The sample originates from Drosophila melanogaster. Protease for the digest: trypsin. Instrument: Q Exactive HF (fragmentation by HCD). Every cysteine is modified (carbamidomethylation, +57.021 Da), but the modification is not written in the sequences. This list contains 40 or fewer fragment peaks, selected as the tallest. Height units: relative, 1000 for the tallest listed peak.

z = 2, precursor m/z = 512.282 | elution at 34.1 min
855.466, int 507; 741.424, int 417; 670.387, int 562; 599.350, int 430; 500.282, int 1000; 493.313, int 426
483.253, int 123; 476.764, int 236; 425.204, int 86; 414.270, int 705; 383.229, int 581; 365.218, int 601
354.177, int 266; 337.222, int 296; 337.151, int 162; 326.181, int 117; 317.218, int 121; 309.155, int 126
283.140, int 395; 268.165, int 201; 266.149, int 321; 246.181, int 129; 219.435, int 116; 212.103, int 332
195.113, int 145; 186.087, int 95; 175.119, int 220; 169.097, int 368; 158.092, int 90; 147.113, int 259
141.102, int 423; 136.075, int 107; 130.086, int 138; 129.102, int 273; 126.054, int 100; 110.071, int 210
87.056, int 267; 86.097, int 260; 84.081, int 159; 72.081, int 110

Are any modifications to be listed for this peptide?
No modification to report.

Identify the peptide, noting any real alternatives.
APNAAVPVER
Conf.: 99%

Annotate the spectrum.
175.12 y1; 500.28 y4; 599.35 y5; 670.39 y6; 741.42 y7; 855.47 y8; 476.76 y9++; 169.10 b2; 283.14 b3; 354.18 b4; 158.09 y1-NH3; 483.25 y4-NH3; 337.15 b4-NH3; 141.10 a2; 326.18 a4; 186.09 NA internal; 212.10 PN internal; 268.17 AVP internal; 72.08 Imm-V; 87.06 Imm-N